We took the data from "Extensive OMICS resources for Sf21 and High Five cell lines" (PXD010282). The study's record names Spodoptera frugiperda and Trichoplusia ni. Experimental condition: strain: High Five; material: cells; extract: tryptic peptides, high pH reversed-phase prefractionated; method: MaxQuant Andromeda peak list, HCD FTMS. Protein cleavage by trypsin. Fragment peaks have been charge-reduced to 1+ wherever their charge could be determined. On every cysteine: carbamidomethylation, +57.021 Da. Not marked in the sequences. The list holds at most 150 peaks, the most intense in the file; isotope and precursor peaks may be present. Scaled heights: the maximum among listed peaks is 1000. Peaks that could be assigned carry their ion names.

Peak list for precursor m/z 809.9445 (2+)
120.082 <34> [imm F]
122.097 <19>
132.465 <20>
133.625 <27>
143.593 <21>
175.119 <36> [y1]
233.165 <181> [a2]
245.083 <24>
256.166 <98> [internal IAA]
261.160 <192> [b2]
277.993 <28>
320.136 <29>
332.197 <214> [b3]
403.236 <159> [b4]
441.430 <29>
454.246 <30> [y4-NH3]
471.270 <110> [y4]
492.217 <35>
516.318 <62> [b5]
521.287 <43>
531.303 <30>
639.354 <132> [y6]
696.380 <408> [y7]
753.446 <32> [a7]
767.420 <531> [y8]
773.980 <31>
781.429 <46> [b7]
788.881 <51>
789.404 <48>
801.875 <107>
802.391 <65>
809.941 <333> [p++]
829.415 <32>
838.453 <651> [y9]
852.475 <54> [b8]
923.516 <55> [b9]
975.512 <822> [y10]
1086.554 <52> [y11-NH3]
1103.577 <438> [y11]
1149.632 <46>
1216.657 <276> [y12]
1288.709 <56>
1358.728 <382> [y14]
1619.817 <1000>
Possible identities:
- FIAALQHAAGPAPAQR, 0.99
Modifications: none | Elemental formula: C73H115N23O19 | Monoisotopic mass: 1617.8740 Da | Precursor mass error: +0.3 ppm | Bonds covered: 11 of 15 | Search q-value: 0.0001 | From protein: Prolyl endopeptidase (LOC113496371, A0A7E5VSN9) | Location: 707-722 | Species: Trichoplusia ni | Neutral mass: 1617.874 Da